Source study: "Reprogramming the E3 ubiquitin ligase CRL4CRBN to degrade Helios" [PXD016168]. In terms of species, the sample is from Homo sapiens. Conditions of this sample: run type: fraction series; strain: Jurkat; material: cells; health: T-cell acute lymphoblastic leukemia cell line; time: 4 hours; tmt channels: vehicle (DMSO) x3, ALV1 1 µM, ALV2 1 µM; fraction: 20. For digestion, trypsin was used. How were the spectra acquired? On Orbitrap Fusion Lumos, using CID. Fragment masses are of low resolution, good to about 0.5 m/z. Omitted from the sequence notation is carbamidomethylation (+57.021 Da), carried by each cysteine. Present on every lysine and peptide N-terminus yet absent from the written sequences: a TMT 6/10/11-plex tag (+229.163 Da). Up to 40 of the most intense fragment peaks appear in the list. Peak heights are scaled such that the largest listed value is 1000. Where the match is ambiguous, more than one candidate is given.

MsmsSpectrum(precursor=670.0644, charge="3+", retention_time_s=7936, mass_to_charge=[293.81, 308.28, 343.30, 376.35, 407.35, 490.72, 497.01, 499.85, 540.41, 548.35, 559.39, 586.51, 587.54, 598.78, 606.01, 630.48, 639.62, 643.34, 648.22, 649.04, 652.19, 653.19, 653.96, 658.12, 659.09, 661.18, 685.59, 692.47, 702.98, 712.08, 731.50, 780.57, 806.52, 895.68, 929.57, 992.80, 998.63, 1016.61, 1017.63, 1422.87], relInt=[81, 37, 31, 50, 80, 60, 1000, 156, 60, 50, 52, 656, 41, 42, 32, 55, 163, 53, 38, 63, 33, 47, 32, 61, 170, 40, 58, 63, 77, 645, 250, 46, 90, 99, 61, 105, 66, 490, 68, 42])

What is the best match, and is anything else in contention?
ETEAAPTSPPIVPLK [0.99]

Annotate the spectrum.
376.35 [y1], 586.51 [y3], 293.81 [y3^2+], 685.59 [y4], 343.30 [y4^2+], 895.68 [y6], 992.80 [y7], 497.01 [y7^2+], 540.41 [y8^2+], 639.62 [y10^2+], 731.50 [b5], 929.57 [b7], 1016.61 [b8], 606.01 [b10^2+], 1422.87 [b12], 712.08 [b12^2+], 780.57 [y5-H2O], 630.48 [y10-H2O^2+], 998.63 [b8-H2O], 499.85 [b8-H2O^2+], 548.35 [b9-H2O^2+], 702.98 [b12-H2O^2+], 587.54 [y3 M+1], 1017.63 [b8 M+1]